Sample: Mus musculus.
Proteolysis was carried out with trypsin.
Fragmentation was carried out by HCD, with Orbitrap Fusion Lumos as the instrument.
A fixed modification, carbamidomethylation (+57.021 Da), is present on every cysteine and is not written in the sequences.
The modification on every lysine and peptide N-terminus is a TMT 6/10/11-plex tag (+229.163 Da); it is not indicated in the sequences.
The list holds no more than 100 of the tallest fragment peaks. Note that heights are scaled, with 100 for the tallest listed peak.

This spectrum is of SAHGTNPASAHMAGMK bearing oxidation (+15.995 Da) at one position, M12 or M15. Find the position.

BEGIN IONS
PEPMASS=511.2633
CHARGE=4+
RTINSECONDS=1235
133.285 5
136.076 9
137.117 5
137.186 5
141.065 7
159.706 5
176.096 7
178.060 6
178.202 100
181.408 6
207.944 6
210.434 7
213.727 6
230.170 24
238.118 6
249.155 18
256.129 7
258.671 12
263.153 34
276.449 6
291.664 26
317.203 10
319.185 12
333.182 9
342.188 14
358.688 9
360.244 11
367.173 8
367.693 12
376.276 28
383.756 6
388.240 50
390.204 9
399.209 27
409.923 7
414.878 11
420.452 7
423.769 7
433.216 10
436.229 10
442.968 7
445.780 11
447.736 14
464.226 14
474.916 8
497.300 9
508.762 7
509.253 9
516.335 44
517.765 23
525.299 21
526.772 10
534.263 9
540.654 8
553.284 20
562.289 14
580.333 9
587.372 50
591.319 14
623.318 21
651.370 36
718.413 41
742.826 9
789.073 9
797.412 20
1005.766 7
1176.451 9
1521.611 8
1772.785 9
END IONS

The signal assigned to y3 at 580.333 and y4 at 651.370 is compatible with M15 and not with M12. The site turns out to be M15: SAHGTNPASAHMAGM[Oxidation]K.

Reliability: 99%
Matched peaks:
y1	376.28
y3	580.33
y4	651.37
y10(2+)	623.32
b1	317.20
b2	388.24
b3	525.30
b3(2+)	263.15
b4(2+)	291.66
b5(2+)	342.19
b6	797.41
b6(2+)	399.21
b7(2+)	447.74
b9(2+)	526.77
b10(2+)	562.29
y3-CH4SO	516.34
y4-CH4SO	587.37
y5-CH4SO	718.41
y10-CH4SO(2+)	591.32
b5-H2O(2+)	333.18
b6-H2O(2+)	390.20
b9-H2O(2+)	517.77
b10-H2O(2+)	553.28
a2	360.24
a3	497.30
internal PAS-H2O	238.12
internal PAS	256.13
internal AHGT	367.17
internal PASAH	464.23
intact tag	230.17